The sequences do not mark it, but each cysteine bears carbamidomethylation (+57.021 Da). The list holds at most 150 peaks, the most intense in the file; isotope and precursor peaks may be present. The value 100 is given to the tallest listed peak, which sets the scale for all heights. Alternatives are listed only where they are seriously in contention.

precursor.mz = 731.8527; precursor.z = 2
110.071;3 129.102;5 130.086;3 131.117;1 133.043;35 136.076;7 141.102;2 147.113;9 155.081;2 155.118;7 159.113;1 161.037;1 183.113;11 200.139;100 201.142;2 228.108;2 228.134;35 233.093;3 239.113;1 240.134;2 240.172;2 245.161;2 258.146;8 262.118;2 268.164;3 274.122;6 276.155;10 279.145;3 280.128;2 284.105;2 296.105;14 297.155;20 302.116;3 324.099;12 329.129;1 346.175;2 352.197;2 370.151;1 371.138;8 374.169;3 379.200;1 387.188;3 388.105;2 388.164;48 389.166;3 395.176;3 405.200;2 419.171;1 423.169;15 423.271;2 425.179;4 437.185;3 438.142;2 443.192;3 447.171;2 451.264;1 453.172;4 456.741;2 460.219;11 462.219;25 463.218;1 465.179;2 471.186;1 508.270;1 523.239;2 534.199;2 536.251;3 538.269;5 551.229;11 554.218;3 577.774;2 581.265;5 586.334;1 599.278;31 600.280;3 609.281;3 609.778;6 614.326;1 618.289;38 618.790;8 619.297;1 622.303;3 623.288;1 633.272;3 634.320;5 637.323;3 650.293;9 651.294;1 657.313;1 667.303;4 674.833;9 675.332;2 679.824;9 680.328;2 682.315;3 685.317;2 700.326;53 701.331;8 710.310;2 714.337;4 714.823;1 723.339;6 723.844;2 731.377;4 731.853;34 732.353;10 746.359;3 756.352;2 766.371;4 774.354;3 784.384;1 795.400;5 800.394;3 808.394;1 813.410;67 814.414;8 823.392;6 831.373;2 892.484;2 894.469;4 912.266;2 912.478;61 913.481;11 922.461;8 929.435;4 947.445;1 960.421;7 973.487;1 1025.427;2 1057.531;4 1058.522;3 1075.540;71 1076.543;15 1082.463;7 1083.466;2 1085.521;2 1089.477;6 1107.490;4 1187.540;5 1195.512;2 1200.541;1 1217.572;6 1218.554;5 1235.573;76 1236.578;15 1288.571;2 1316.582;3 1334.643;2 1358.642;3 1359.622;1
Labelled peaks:
147.113 y1+
276.155 y2+
405.200 y3+
462.219 y4+
599.278 y5+
700.326 y6+
813.410 y7+
912.478 y8+
456.741 y8++
1075.540 y9+
538.269 y9++
1235.573 y10+
618.289 y10++
674.833 y11++
228.134 b2+
388.164 b3+
551.229 b4+
650.293 b5+
1187.540 b10+
1316.582 b11+
129.102 y1-H2O+
130.086 y1-NH3+
258.146 y2-H2O+
387.188 y3-H2O+
581.265 y5-H2O+
682.315 y6-H2O+
795.400 y7-H2O+
894.469 y8-H2O+
1057.531 y9-H2O+
1217.572 y10-H2O+
1218.554 y10-NH3+
609.281 y10-H2O++
609.778 y10-NH3++
370.151 b3-H2O+
371.138 b3-NH3+
534.199 b4-NH3+
633.272 b5-NH3+
746.359 b6-NH3+
200.139 a2+
622.303 a5+
723.339 precursor-NH3++
731.853 precursor++
239.113 TH internal
274.122 LC internal
296.105 CY-CO internal
324.099 CY internal
352.197 ITH internal
423.169 CYV internal
425.179 THGE internal
437.185 LCY internal
451.264 VITH internal
453.172 HGEE internal
536.251 LCYV internal
110.071 H immonium
133.043 C(cam) immonium
136.076 Y immonium
201.142 a2+ isotope
389.166 b3+ isotope
463.218 y4+ isotope
600.280 y5+ isotope
618.790 y10++ isotope
619.297 y10++ 2nd isotope
651.294 b5+ isotope
675.332 y11++ isotope
701.331 y6+ isotope
723.844 precursor-NH3++ isotope
732.353 precursor++ isotope
814.414 y7+ isotope
913.481 y8+ isotope
1076.543 y9+ isotope
1236.578 y10+ isotope
Likeliest peptide: NLCYVITHGEEK [99%]
Precursor error: -0.9 ppm | Intensity explained: 80% | Cleavages seen: 11 of 11 | Neutral mass: 1461.691 Da | Residues the ladder does not order: none

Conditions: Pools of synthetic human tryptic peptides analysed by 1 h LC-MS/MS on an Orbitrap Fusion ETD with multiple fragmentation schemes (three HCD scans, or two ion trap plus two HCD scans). Recorded for this sample: run type: standard. Precursors were fragmented using HCD. Material: synthetic peptides.